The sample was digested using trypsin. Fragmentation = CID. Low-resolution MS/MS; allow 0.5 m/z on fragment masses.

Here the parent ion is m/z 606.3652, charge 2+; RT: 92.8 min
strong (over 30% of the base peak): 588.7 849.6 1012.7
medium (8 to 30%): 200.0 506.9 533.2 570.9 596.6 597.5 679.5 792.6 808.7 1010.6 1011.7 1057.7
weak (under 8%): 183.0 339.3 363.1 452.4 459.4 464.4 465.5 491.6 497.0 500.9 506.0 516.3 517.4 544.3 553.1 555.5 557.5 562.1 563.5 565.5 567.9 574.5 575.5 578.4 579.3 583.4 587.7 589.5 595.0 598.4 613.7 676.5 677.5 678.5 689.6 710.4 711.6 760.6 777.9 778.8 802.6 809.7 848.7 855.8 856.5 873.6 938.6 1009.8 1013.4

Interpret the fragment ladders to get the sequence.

Precursor neutral mass is 1210.716 Da (m/z 606.3652, charge state 2+).

y series, read from the C-terminus, beginning at water plus a proton (19.018):
y(n) 339.3: +320.3 = possibly C(+57.02) + C(+57.02)
y(n) 452.4: +113.1 = L/I
y(n) 565.5: +113.1 = L/I
y(n) 679.5: +114.0 = N
y(n) 792.6: +113.1 = L/I
y(n) 849.6: +57.0 = G
y(n) 1012.7: +163.1 = Y
From the final y ion to the whole peptide (MH+): 199.0 = a gap consistent with A + K/Q

Start at 1.007 (a proton) and follow the b series from the N-terminus:
b2 200.0: +199.0 = a gap consistent with A + K/Q
b(n) 533.2: +333.2 = a gap consistent with F + W, or M(+15.99) + W
b(n) 760.6: +227.4 = a gap consistent with A + R, or K/Q + V, or L/I + N
b(n) 873.6: +113.0 = L/I
b(n) 1057.7: +184.1 = a gap consistent with A + L/I, or P + S
Difference between MH+ less water and the last b ion: 136.0 = an unread stretch

Together the steps give <199.0>YGLNLL<184.1><136.0>, with each open stretch written as its mass. Each L may be isoleucine.

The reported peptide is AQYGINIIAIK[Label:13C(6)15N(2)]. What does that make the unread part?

AQ weighs 199.096, for the gap of 199.0.
AI weighs 184.121, for the gap of 184.1.
K[Label:13C(6)15N(2)] weighs 136.109, for the gap of 136.0.
The whole peptide comes to 1210.717 Da, against 1210.716 measured.

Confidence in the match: very strong, 99%
Ions assigned: y3 (339.3), y4 (452.4), y5 (565.5), y6 (679.5), y7 (792.6), y8 (849.6), y9 (1012.7), y9^2 (506.9), y10^2 (570.9), b2 (200.0), b5 (533.2), b7 (760.6), b8 (873.6), b10 (1057.7), b2-17 (183.0), b5-17 (516.3), b8-17 (856.5), prec-18^2 (597.5)